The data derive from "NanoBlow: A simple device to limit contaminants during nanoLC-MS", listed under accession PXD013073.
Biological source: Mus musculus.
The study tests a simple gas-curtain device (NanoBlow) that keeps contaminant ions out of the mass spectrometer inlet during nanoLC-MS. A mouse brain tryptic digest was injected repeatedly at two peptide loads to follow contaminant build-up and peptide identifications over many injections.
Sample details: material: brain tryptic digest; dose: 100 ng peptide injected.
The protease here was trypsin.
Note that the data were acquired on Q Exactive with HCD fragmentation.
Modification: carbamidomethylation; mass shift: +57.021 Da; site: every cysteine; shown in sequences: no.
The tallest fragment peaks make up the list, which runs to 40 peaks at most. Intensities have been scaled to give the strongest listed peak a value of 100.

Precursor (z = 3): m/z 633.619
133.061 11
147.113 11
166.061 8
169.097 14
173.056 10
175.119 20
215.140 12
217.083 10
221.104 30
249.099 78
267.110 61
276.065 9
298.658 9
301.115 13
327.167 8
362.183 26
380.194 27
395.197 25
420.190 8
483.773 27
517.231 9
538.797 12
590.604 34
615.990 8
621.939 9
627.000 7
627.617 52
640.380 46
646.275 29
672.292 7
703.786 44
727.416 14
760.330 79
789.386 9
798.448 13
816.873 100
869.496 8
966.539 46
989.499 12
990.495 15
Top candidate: EHLLDEEEDEEEARR
Conf.: 0.99
PTMs: none
Chemical formula: C76H119N23O34
Bond coverage: 8 of 14
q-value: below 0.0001
Protein match: WD repeat-containing protein 7 (Wdr7, Q920I9)
Measured neutral mass: 1897.835 Da
Fragment matches: y1 at 175.12, b2-H2O at 249.10, b2 at 267.11, b3-H2O at 362.18, b3 at 380.19, y6^2 at 395.20, y8^2 at 517.23, y14^3 at 590.60, p-H2O^3 at 627.62, y10^2 at 646.28, y11^2 at 703.79, y12^2 at 760.33, y6 at 789.39, y13^2 at 816.87
Likely co-fragmented peptide: GDQPAASPGPTLR (2+, m/z 633.84): b2 at 173.06, b3 at 301.12, y6 at 640.38, y7 at 727.42, y8 at 798.45, y10 at 966.54